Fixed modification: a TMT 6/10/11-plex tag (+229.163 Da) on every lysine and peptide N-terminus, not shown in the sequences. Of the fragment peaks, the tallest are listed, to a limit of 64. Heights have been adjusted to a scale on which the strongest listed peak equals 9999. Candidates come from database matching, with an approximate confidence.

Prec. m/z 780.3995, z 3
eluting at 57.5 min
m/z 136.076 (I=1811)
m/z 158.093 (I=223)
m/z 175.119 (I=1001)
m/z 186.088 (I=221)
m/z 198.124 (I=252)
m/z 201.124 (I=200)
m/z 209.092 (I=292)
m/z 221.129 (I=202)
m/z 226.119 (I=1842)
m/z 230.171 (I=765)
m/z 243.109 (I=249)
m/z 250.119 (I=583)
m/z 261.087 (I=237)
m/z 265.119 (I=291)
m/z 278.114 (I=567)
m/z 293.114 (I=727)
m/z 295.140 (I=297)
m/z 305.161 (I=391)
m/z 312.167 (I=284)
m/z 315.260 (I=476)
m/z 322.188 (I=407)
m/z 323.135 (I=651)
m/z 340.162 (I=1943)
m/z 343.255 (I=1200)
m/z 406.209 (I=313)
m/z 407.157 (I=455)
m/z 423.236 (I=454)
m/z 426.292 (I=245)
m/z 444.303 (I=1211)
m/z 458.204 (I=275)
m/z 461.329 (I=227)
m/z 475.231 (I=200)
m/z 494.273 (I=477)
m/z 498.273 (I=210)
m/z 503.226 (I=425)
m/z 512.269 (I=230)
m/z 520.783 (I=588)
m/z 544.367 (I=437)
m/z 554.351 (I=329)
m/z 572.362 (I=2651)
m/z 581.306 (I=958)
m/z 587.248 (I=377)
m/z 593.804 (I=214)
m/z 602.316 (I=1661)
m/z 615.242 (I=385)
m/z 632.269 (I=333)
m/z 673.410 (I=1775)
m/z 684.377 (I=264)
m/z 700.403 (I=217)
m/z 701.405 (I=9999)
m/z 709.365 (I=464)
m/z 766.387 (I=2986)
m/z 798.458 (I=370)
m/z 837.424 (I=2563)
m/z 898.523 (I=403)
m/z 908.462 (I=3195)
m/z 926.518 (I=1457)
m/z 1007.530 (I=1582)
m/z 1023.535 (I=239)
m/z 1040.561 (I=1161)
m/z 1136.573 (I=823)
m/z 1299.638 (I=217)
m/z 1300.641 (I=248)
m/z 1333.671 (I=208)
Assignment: ITQEPQNYEVAAGQSATFR
Chance of being right: 99%
Modifications: only the fixed ones | Chemical formula: C99[13C]4H160N27[15N]O34 | Calculated mass: 2338.1756 Da | Precursor mass error: +0.4 ppm | Bond coverage: 18 of 18 | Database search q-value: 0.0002 | Neutral mass: 2338.177 Da
Peak assignments:
m/z 136.076: imm Y
m/z 158.093: y1-NH3
m/z 175.119: y1
m/z 186.088: internal GQ
m/z 198.124: internal PQ-CO
m/z 226.119: internal PQ
m/z 230.171: tag ion
m/z 243.109: internal QN
m/z 250.119: internal NY-CO
m/z 265.119: internal YE-CO
m/z 278.114: internal NY
m/z 293.114: internal YE
m/z 305.161: y2-NH3
m/z 315.260: a1
m/z 322.188: y2
m/z 340.162: internal PQN
m/z 343.255: b1
m/z 406.209: y3-NH3
m/z 407.157: internal NYE
m/z 423.236: y3
m/z 426.292: b2-H2O
m/z 444.303: b2
m/z 494.273: y4
m/z 503.226: internal PQNY
m/z 544.367: a3
m/z 554.351: b3-H2O
m/z 572.362: b3
m/z 581.306: y5
m/z 632.269: internal PQNYE
m/z 673.410: a4
m/z 684.377: b4-NH3
m/z 701.405: b4
m/z 709.365: y6
m/z 766.387: y7
m/z 798.458: b5
m/z 837.424: y8
m/z 898.523: a6
m/z 908.462: y9
m/z 926.518: b6
m/z 1007.530: y10
m/z 1023.535: b7-NH3
m/z 1040.561: b7
m/z 1136.573: y11
m/z 1299.638: y12
m/z 1300.641: y12 iso1

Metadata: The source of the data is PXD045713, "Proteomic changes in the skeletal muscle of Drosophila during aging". Material from Drosophila melanogaster was analysed. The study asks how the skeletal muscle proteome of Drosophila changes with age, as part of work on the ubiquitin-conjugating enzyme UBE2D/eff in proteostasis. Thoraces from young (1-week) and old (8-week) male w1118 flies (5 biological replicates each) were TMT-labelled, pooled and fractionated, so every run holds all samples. Conditions of this sample: run type: fraction series; strain: w1118; material: thorax (skeletal muscle), male; mixed conditions: age 1 week and 8 weeks; fraction: 12. Peptides were generated by digestion with trypsin. Recorded with HCD fragmentation (instrument: Orbitrap Fusion).